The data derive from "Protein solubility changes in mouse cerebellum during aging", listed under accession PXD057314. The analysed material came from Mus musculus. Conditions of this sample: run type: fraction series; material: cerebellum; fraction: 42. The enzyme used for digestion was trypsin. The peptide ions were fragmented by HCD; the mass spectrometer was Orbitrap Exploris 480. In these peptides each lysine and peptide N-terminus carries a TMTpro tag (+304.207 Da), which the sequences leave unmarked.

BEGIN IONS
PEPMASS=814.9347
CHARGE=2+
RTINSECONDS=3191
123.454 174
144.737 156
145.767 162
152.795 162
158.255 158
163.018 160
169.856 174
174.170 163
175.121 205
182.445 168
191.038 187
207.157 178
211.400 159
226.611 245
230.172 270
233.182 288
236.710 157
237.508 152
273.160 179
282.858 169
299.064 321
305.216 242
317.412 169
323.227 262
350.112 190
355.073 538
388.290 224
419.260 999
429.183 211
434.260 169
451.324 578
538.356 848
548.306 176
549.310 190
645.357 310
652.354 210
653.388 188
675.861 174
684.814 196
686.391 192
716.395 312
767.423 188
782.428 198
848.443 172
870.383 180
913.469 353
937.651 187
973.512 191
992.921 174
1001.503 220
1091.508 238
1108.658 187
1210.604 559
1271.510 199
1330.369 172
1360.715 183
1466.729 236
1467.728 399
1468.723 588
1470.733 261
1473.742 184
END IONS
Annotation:
451.32 → y1 +K
538.36 → y2 +S
653.39 → y3 +D
782.43 → y4 +E
913.47 → y5 +M
1210.60 → y8 +PEA
419.26 → b1 +N
645.36 → b3 +PE
716.40 → b4 +A
1091.51 → b7 +MED
429.18 → internal PEAM
305.22 → whole tag
Proposed peptide: NPEAMEDSK
Match probability: 99%
Other possibilities: n/a
Modifications: only the fixed ones
Chemical formula: C56[13C]14H115N13[15N]4O24S
Calculated monoisotopic mass: 1627.8373 Da
Precursor mass error: +10.8 ppm
Explained intensity: 33%
Bond coverage: 7 of 8
From protein: Cadherin-6 (Cdh6, P97326)
Position in protein: 679-687
Species: Mus musculus
Order not fixed by the main ion series: P2-E3